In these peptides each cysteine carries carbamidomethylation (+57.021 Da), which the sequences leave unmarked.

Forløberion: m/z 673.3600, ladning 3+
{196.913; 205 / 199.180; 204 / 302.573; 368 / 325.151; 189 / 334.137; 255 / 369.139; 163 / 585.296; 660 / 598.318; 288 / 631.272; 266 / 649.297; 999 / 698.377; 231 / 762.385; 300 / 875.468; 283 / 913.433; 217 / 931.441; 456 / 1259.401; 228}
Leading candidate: QAGEVIFADVLLLPNGM[Oxidation]SK
Conf.: 90%
Precursor error: +1.4 ppm
Bond coverage: 5 of 18
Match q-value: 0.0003
Species: Aspergillus brasiliensis
Labelled peaks:
* 649.297 = y6
* 325.151 = y6++
* 762.385 = y7
* 875.468 = y8
* 598.318 = b6
* 931.441 = b9
* 585.296 = y6-CH4SO
* 369.139 = b4-NH3
* 913.433 = b9-H2O
* 334.137 = int. FAD

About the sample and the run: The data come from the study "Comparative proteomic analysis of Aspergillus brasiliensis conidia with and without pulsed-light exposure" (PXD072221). The sample was taken from Aspergillus brasiliensis CBS 101740. Experimental condition: strain: CBS 101740; material: conidia; treatment: pulsed light; dose: 1.24 J/cm2. Protein cleavage by trypsin. Instrument = Q Exactive HF.